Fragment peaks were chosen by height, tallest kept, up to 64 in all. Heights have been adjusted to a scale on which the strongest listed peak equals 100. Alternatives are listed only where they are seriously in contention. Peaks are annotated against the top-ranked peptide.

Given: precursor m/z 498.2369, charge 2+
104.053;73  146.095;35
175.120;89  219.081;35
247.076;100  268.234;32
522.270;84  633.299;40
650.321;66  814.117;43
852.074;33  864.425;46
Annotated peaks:
175.120	y1
522.270	y4
864.425	y7
247.076	b2
633.299	y5-17
219.081	a2
104.053	Imm-M
Candidate: MDVQAFER (99%)
Modified residues: none; Formula: C42H66N12O14S; Calculated mass: 994.4542 Da; Precursor mass error: +5.0 ppm; Matched intensity: 69%; Specificity: one end was not made by the enzyme; Stretches of unproven order: V3-Q4, A5-E7

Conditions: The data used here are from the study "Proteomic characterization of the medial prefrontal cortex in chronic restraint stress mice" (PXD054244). The material is from Mus musculus. Recorded for this sample: material: medial prefrontal cortex. Cleavage enzyme: trypsin. What were the spectra measured on? Orbitrap Fusion Lumos.